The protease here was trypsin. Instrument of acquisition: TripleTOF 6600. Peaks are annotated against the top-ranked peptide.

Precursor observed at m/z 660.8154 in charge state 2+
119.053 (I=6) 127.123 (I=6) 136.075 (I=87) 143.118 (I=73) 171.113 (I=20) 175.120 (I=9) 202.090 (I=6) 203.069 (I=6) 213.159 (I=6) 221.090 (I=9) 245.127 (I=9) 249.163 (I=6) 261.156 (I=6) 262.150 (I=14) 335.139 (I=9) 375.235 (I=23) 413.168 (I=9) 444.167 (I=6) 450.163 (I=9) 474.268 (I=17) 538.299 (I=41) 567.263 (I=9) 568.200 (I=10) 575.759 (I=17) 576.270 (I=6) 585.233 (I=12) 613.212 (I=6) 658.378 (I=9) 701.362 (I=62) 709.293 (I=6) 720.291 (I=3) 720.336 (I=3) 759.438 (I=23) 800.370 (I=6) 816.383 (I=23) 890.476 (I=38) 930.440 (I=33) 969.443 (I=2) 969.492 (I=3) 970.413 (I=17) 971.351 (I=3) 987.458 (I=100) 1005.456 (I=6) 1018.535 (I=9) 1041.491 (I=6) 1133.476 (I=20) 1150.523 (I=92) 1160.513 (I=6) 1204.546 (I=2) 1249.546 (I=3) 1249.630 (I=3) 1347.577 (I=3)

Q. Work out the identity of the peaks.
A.
- 175.12: y1 +R
- 262.15: y2 +S
- 375.24: y3 +I
- 538.30: y4 +Y
- 701.36: y5 +Y
- 816.38: y6 +D
- 930.44: y7 +N
- 987.46: y8 +G
- 1150.52: y9 +Y
- 575.76: y9++
- 171.11: b2 +AV
- 245.13: y2-NH3
- 969.44: y8-H2O
- 970.41: y8-NH3
- 1133.48: y9-NH3
- 143.12: a2
- 221.09: YG internal
- 450.16: YGND internal
- 136.08: immonium Y

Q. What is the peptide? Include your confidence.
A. AVYGNDYYISR (high)

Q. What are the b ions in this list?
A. b2.

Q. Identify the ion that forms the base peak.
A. m/z 987.458 is labelled y8, which refers to the last 8 residues (GNDYYISR), charge 1+.

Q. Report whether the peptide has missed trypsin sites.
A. There are none.